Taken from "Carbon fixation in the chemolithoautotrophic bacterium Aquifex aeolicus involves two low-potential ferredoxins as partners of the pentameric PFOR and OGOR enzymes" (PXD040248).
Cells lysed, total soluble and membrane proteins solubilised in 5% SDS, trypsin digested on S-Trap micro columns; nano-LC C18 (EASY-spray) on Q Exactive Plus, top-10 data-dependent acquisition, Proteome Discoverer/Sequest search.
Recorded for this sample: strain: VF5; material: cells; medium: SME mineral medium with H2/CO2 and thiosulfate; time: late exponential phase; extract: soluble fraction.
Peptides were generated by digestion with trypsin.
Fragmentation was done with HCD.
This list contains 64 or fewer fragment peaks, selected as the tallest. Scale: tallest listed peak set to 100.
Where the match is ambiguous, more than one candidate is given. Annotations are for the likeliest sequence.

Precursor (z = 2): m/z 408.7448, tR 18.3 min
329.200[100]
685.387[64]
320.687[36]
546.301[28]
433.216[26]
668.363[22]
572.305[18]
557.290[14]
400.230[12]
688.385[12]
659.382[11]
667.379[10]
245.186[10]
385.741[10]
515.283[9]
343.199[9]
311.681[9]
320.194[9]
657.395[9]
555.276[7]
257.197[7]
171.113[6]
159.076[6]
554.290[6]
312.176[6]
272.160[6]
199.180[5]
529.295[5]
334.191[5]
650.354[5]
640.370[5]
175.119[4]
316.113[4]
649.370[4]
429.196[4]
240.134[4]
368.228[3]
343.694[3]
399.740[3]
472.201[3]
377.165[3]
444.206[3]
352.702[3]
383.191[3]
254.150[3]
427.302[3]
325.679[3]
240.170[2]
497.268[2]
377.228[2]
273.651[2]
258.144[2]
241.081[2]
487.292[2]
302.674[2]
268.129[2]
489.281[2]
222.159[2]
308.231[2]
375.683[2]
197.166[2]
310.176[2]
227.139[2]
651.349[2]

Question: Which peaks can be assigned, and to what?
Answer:
245.186 y2 +LL
688.385 y6
257.197 b2 +KK
515.283 b4 +EE
258.144 b4++
572.305 b5 +G
685.387 b6 +L
343.199 b6++
240.170 b2-NH3
368.228 b3-H2O
497.268 b4-H2O
554.290 b5-H2O
555.276 b5-NH3
667.379 b6-H2O
668.363 b6-NH3
334.191 b6-H2O++
657.395 a6
399.740 precursor-H2O++
400.230 precursor-NH3++
316.113 internal EEG
429.196 internal EEGL
444.206 internal KEEG

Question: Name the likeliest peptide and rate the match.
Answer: KKEEGLL (confidence 0.90)
Probable co-eluting peptide: SAIIGNSR (2+), giving b2 159.076, y1 175.119, b3 272.160, y4 433.216, y5 546.301, y6 659.382